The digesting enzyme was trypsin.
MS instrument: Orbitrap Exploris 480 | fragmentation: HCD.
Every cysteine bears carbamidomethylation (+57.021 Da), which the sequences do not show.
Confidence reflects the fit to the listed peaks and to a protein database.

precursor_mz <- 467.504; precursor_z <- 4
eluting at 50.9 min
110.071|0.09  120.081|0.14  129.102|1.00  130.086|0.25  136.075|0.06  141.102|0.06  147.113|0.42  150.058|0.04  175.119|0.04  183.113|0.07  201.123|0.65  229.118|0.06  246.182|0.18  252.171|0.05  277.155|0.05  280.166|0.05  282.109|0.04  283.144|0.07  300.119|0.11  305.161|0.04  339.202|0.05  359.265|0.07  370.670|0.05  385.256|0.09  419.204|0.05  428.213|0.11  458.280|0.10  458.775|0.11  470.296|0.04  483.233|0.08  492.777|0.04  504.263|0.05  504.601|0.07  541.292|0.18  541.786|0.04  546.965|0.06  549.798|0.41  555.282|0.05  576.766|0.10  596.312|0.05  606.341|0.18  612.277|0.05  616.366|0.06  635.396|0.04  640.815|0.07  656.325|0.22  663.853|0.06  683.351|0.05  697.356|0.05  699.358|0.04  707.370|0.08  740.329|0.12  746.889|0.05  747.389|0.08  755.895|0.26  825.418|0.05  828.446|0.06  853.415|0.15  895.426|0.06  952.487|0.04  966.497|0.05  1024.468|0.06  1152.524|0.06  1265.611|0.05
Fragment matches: y1 147.113 | y2 246.182 | y3 359.265 | y5 616.366 | y7 828.446 | y8^2 492.777 | y9^2 549.798 | y10^2 606.341 | y11^2 663.853 | y12^2 707.370 | y13^2 755.895 | y13^3 504.263 | y14^3 546.965 | b2 229.118 | b5 541.292 | b6 656.325 | y1-H2O 129.102 | y1-NH3 130.086 | y4-NH3 470.296 | y13-H2O^2 746.889 | y13-NH3^2 747.389 | b3-H2O 339.202 | a2 201.123 | internal PSD-H2O 282.109 | internal PSD 300.119 | internal KPSD 428.213 | internal NRPD 483.233 | internal PSDLNR 683.351 | y13^3 M+1 504.601
Suggested sequence: DLKPSDLNRPDEQLVK
P(correct): 99%
Modified residues: none
Calculated monoisotopic mass: 1865.9847 Da
Share of listed intensity explained: 69%
Backbone bonds with an ion: 12 of 15
Measured neutral mass: 1865.987 Da
Residues whose order the peaks leave open: D1-L2, P10-D11, E12-Q13